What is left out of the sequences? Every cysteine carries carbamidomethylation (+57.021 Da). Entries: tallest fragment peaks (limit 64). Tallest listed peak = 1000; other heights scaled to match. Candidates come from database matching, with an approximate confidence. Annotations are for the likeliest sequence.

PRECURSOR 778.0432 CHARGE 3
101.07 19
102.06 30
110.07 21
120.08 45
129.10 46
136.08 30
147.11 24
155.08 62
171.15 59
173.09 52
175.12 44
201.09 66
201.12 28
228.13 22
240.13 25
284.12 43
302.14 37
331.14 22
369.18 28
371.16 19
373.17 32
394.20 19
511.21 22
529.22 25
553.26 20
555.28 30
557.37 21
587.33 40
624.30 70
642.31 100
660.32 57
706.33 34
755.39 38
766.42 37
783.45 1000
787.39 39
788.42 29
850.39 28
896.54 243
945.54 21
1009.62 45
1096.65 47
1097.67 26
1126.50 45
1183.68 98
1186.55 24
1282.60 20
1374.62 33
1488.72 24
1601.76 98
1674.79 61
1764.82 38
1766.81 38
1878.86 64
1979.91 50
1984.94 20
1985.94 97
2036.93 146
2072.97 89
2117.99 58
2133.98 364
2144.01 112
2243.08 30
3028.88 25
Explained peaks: 175.12 = y1 +R, 787.39 = y6, 1374.62 = y11, 1601.76 = y13 +NL, 1764.82 = y14 +Y, 1878.86 = y15 +N, 1979.91 = y16 +T, 2036.93 = y17 +G, 2133.98 = y18 +P, 1488.72 = b13, 171.15 = a2, 101.07 = immonium Q, 102.06 = immonium E, 136.08 = immonium Y
Proposed peptide: VVPGTNYNLEIQCGMID[Dehydrated]DRR - 0.45 or VVPGTNYNLEIQCGMIDD[Dehydrated]RR - 0.45 or another sequence or form - 0.10
From protein: Sodium stibogluconate resistance protein (Tb07.27E10.660, Q57ZF5); Protein positions: 374-393; Protein's organism: Trypanosoma brucei

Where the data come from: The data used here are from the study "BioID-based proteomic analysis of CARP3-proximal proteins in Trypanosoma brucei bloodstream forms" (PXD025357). The sample originates from Trypanosoma brucei. Sample details: material: cells; time: bloodstream form. The protein sample was treated with trypsin for digestion. The peptides were measured on Q Exactive. Fragment peaks have been charge-reduced to 1+ wherever their charge could be determined.